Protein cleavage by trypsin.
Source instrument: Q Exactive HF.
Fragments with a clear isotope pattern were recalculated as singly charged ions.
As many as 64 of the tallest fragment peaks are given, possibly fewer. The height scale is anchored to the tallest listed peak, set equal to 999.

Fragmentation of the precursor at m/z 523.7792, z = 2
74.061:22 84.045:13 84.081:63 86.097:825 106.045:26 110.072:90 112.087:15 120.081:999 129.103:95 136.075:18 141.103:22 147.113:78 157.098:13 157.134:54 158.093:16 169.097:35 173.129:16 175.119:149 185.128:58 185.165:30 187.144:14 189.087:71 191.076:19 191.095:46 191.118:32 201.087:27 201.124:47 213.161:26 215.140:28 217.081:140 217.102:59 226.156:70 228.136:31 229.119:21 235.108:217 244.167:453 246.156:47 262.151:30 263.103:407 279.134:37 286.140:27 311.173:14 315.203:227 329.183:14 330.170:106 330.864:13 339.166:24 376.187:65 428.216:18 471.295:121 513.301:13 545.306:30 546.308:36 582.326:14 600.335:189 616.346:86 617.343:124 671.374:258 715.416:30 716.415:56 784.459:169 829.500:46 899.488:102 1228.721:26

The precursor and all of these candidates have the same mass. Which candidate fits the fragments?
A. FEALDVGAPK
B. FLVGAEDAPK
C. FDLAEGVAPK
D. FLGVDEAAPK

Option: C; peptide: FDLAEGVAPK. A count of matched b and y ions gives 5 for A, 4 for B, 10 for C and 4 for D.

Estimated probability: 0.99
Peak assignments:
147.113 → y1
244.167 → y2
315.203 → y3
471.295 → y5
600.335 → y6
671.374 → y7
784.459 → y8
899.488 → y9
263.103 → b2
376.187 → b3
129.103 → y1-H2O
226.156 → y2-H2O
582.326 → y6-H2O
235.108 → a2
141.103 → int AP-CO
157.098 → int GV
157.134 → int LA-CO
169.097 → int AP
185.128 → int LA
201.087 → int AE
201.124 → int DL-CO
228.136 → int GVA
229.119 → int DL
286.140 → int EGV
84.045 → imm(E-H2O)
84.081 → imm(K-NH3)
86.097 → imm(L/I)
120.081 → imm(F)